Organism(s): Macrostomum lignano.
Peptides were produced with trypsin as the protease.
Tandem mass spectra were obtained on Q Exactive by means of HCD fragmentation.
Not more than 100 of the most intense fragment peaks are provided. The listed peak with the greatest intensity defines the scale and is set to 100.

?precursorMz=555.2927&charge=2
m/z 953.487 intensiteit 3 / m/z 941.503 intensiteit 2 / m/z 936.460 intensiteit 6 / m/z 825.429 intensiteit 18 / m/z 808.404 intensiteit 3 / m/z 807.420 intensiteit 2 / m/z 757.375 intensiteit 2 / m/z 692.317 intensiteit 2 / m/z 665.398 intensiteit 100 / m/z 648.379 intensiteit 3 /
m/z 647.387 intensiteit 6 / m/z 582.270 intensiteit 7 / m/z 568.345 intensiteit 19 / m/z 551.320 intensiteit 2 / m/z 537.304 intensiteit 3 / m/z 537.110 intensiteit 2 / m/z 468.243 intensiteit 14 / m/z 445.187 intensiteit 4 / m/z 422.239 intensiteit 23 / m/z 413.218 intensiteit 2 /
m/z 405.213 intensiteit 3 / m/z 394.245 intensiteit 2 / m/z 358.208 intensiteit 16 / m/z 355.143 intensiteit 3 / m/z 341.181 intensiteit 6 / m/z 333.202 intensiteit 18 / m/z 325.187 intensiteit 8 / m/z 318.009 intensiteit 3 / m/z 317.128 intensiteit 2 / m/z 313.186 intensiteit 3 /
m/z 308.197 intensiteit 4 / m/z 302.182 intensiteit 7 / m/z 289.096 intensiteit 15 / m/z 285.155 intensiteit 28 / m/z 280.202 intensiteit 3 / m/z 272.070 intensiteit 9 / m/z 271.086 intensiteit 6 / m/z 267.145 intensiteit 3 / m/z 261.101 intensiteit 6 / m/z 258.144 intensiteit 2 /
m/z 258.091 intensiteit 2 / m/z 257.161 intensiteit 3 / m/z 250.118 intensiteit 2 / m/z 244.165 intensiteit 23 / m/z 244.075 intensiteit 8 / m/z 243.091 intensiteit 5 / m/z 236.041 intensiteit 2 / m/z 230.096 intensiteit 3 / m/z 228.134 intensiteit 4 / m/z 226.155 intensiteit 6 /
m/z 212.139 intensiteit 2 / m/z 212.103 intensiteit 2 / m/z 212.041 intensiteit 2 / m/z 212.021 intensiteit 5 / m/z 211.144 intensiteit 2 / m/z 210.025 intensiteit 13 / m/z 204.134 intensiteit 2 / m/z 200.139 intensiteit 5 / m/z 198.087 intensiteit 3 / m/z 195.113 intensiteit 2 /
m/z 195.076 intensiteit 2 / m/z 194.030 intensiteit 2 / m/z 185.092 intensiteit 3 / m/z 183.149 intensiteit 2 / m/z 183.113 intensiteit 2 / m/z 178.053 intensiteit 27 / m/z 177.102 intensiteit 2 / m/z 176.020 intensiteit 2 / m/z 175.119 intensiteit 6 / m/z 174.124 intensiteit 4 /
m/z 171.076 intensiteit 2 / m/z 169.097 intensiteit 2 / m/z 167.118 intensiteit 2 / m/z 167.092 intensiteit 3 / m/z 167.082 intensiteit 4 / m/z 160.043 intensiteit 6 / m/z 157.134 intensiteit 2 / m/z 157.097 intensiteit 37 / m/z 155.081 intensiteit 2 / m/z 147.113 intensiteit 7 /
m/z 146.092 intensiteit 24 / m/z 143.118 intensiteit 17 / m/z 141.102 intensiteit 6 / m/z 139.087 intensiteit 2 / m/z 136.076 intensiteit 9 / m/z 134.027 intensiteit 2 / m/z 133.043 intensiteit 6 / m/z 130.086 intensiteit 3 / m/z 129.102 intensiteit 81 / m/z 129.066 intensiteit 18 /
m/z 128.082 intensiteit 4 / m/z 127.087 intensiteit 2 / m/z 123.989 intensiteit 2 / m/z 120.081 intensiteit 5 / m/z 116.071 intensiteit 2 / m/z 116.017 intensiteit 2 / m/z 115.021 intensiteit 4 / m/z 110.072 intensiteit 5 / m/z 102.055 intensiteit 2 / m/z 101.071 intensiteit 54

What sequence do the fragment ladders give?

Neutral precursor mass: 1108.571 Da, from m/z 555.2927 at charge 2+.

y series (read from the C-terminus; start 19.018, water plus a proton):
y1 147.113: +128.095 = K
y2 244.165: +97.052 = P
y3 358.208: +114.043 = N
y5 568.345: +210.137 = maybe L/I + P; order not shown
y6 665.398: +97.053 = P
y7 825.429: +160.031 = C(+57.02)
y8 953.487: +128.058 = Q
Step from the last y ion to MH+: 156.09 = maybe R, or G + V; order not shown

b-ion series, N-terminus onward, starting at 1.007 (a proton):
b ion 157.097: +156.090 = maybe R, or G + V; order not shown
b ion 285.155: +128.058 = Q
b ion 445.187: +160.032 = C(+57.02)

Sequence with mass gaps: (156.090 Da)QC(+57.02)P(210.137 Da)NPK.

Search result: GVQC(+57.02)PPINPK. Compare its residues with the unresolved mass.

GV weighs 156.090, for the gap of 156.090.
PI weighs 210.137, for the gap of 210.137.
Calculated mass 1108.570 Da; observed 1108.571 Da.

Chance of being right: 0.99
Matched peaks:
y1 147.11
y2 244.17
y3 358.21
y5 568.35
y6 665.40
y6²⁺ 333.20
y7 825.43
y7²⁺ 413.22
y8 953.49
b2 157.10
b3 285.16
b4 445.19
y1-NH3 130.09
y2-H2O 226.16
y3-NH3 341.18
y5-NH3 551.32
y7-NH3 808.40
y8-NH3 936.46
b2-H2O 139.09
b3-H2O 267.15
a2 129.10
a3 257.16
int. PP-CO 167.12
int. PI-CO 183.15
int. PP 195.11
int. VQ-CO 200.14
int. PI 211.14
int. NP 212.10
int. VQ 228.13
int. C(+57.02)P-CO 230.10
int. C(+57.02)P 258.09
int. QC(+57.02)-CO 261.10
int. QC(+57.02) 289.10
int. PPI 308.20
int. PIN 325.19
int. C(+57.02)PP 355.14
int. PPIN 422.24
Q immonium 101.07
C(cam) immonium 133.04